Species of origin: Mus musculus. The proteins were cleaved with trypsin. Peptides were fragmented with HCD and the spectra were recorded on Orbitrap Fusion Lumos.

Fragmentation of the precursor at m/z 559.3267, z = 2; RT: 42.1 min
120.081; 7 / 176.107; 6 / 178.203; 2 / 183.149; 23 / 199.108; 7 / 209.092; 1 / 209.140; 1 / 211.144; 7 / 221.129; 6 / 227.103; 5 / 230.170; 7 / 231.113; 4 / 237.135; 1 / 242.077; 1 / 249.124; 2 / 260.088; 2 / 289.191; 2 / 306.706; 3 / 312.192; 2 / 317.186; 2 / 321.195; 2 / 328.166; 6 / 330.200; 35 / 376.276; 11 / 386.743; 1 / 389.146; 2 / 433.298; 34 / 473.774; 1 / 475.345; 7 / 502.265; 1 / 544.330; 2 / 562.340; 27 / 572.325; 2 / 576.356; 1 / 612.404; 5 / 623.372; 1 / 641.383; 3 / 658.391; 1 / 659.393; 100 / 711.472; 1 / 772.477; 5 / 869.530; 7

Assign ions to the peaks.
{"imm. F": 120.081, "PL-CO internal": 183.149, "TP internal": 199.108, "PE-H2O internal": 209.092, "PL internal": 211.144, "a2": 221.129, "PE internal": 227.103, "cleaved tag": 230.170, "b2-H2O": 231.113, "b2": 249.124, "TPL internal": 312.192, "y4-H2O(2+)": 321.195, "b3-H2O": 328.166, "y4(2+)": 330.200, "y1": 376.276, "y5(2+)": 386.743, "y2": 433.298, "y3-H2O": 544.330, "y3": 562.340, "y4-H2O": 641.383, "y4": 659.393, "y5": 772.477, "y6": 869.530}

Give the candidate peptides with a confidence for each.
FTPLPEGK[TMT6plex] (99%)

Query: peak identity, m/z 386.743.
m/z 386.743, ion y5(2+), the last 5 residues (LPEGK), charge 2+.

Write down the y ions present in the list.
y1, y2, y3, y4, y5 and y6.

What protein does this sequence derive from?
CAAX prenyl protease 1 homolog (Zmpste24, Q80W54), residues 226 to 233.

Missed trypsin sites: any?
No missed sites.